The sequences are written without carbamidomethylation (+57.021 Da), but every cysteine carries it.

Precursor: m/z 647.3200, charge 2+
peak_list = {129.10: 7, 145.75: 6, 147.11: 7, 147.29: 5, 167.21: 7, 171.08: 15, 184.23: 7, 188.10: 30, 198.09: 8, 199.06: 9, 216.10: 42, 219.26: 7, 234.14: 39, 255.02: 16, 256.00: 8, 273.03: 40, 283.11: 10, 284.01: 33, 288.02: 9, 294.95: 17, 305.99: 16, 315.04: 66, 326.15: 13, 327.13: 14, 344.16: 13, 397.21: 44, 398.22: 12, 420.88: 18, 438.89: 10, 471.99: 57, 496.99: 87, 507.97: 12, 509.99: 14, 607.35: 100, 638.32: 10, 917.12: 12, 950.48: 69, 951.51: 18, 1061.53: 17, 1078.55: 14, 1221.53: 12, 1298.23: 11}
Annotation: [(147.11, "y1"), (234.14, "y2"), (397.21, "y3"), (607.35, "y5"), (1078.55, "y9"), (216.10, "b2"), (344.16, "b3"), (129.10, "y1-H2O"), (1061.53, "y9-NH3"), (198.09, "b2-H2O"), (326.15, "b3-H2O"), (327.13, "b3-NH3"), (188.10, "a2"), (638.32, "precursor-H2O++")]
Putative peptide: NTQSQQPIYSK (confidence 0.90)
Modified residues: none; Calculated monoisotopic mass: 1292.6361 Da; Precursor mass error: -8.2 ppm; Explained intensity: 37%; Bonds covered: 6 of 10; Protein: Trafficking protein particle complex subunit 10 (TRAPPC10, P48553); Position in protein: 994-1004; Protein's organism: Homo sapiens; Observed mass: 1292.625 Da; Order not fixed by the main ion series: N1-T2, S4-Q6, P7-I8

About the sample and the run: The specimen is from Homo sapiens. The fragments were produced by HCD.